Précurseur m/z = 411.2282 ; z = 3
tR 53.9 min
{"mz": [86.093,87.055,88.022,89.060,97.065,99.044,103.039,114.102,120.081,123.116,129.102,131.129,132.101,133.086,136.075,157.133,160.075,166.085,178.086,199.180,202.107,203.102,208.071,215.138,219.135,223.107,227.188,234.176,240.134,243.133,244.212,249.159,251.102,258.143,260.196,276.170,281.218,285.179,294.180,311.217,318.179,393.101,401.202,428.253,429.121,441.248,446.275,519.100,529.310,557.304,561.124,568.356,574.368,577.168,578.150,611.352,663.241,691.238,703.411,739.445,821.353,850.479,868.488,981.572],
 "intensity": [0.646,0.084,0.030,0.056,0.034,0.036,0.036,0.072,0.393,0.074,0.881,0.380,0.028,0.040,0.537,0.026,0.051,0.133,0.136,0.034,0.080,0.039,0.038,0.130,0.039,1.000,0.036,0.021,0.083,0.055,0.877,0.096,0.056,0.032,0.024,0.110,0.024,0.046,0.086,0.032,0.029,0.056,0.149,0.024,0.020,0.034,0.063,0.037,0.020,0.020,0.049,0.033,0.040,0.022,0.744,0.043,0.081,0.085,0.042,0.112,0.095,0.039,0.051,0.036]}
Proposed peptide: SYIEKGLFKF
Estimated probability: 99%
Modified residues: none; Monoisotopic mass: 1230.6649 Da; Precursor error: -1.7 ppm; Bonds covered: 7 of 9; Neutral mass: 1230.663 Da; Order not fixed by the main ion series: S1-Y2, G6-L7
What each peak is: [(120.081, "immonium F"), (136.075, "immonium Y"), (166.085, "y_1"), (223.107, "a_2"), (251.102, "b_2"), (276.170, "y_2-H2O"), (294.180, "y_2"), (318.179, "int. GLF"), (441.248, "y_3"), (446.275, "int. KGLF"), (611.352, "y_5"), (739.445, "y_6"), (850.479, "y_7-H2O"), (868.488, "y_7"), (981.572, "y_8")]

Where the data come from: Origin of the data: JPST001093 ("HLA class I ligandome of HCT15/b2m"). The material is from Homo sapiens. HLA class I complexes immunoprecipitated from cells with W6/32 antibody; bound peptides eluted and analysed by LC-MS/MS on a Q Exactive. A protease was not used on the sample before the peptides were measured. These spectra were measured on Q Exactive.